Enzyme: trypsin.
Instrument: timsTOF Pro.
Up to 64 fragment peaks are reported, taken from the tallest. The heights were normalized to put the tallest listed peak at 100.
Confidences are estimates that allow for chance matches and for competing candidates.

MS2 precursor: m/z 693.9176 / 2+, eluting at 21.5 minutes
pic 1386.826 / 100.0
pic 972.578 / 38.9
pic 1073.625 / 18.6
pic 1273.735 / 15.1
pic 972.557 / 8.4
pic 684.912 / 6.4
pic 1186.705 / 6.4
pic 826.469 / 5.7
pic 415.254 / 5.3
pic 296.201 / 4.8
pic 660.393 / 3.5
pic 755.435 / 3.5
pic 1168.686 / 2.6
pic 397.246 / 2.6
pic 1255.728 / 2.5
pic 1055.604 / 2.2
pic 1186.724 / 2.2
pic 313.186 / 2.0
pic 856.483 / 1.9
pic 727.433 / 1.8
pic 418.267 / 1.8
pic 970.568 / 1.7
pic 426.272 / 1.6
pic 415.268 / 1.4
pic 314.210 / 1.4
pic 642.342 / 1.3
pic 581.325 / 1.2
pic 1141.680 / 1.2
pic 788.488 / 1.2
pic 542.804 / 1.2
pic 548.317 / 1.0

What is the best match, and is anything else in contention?
- LSLTPSKLESLAK (confidence 0.99)

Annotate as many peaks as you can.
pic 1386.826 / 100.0 parent
pic 972.578 / 38.9 y(9)
pic 1073.625 / 18.6 y(10)
pic 1273.735 / 15.1 y(12)
pic 972.557 / 8.4 none
pic 684.912 / 6.4 parent-H2O++
pic 1186.705 / 6.4 y(11)
pic 826.469 / 5.7 none
pic 415.254 / 5.3 b(4)
pic 296.201 / 4.8 b(3)-H2O
pic 660.393 / 3.5 y(6)
pic 755.435 / 3.5 none
pic 1168.686 / 2.6 y(11)-H2O
pic 397.246 / 2.6 b(4)-H2O
pic 1255.728 / 2.5 y(12)-H2O
pic 1055.604 / 2.2 y(10)-H2O
pic 1186.724 / 2.2 none
pic 313.186 / 2.0 internal PSK
pic 856.483 / 1.9 none
pic 727.433 / 1.8 b(7)
pic 418.267 / 1.8 y(4)
pic 970.568 / 1.7 none
pic 426.272 / 1.6 internal PSKL
pic 415.268 / 1.4 none
pic 314.210 / 1.4 b(3)
pic 642.342 / 1.3 internal PSKLES
pic 581.325 / 1.2 b(6)-H2O
pic 1141.680 / 1.2 none
pic 788.488 / 1.2 y(7)
pic 542.804 / 1.2 none
pic 548.317 / 1.0 none